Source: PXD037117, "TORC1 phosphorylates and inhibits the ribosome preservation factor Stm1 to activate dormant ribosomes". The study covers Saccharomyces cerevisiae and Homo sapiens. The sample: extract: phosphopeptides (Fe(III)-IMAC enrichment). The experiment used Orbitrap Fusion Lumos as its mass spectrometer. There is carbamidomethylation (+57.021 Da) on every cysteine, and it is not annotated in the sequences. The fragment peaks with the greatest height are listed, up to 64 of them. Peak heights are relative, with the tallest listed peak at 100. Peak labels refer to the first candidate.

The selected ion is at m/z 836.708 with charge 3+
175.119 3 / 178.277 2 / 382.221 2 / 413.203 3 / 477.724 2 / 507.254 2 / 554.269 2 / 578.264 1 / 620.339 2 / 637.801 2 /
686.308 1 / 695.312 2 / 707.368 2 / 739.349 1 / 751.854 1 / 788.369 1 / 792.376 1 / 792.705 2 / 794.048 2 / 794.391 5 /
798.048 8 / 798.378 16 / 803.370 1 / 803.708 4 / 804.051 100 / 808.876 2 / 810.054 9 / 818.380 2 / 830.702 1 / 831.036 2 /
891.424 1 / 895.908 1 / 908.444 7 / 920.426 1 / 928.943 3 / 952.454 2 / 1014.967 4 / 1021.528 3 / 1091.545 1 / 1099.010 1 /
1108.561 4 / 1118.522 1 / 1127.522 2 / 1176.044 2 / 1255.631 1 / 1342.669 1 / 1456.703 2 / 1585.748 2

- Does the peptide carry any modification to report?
  The answer is yes: phosphorylation on S4.

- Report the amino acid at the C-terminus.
  R, that is, arginine.

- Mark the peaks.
  175.119 [y1+] | 382.221 [b4-H3PO4+] | 413.203 [b8-H3PO4++] | 477.724 [b9-H3PO4++] | 507.254 [y5+] | 554.269 [b6-H3PO4+] | 578.264 [b11-H3PO4++] | 620.339 [y6+] | 695.312 [b13-H3PO4++] | 707.368 [y7+] | 751.854 [b14-H3PO4++] | 804.051 [precursor-H3PO4+++] | 808.876 [b15-H3PO4++] | 830.702 [precursor-H2O+++] | 831.036 [precursor-NH3+++] | 891.424 [y9-NH3+] | 895.908 [b17-H3PO4++] | 908.444 [y9+] | 920.426 [y17-NH3++] | 928.943 [y17++] | 952.454 [b18-H3PO4++] | 1014.967 [y19++] | 1021.528 [y10+] | 1091.545 [y11-NH3+] | 1099.010 [y21-H3PO4++] | 1108.561 [y11+] | 1118.522 [b22-H3PO4++] | 1127.522 [y22-H3PO4++] | 1255.631 [y12+] | 1342.669 [y13+] | 1456.703 [y14+] | 1585.748 [y15+]

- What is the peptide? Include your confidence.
  1. RGVS[+79.9663]GDRDENSFSLNSSISSSAR - 0.99

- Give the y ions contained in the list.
  y1, y5, y6, y7, y9, y10, y11, y12, y13, y14, y15, y17 and y19.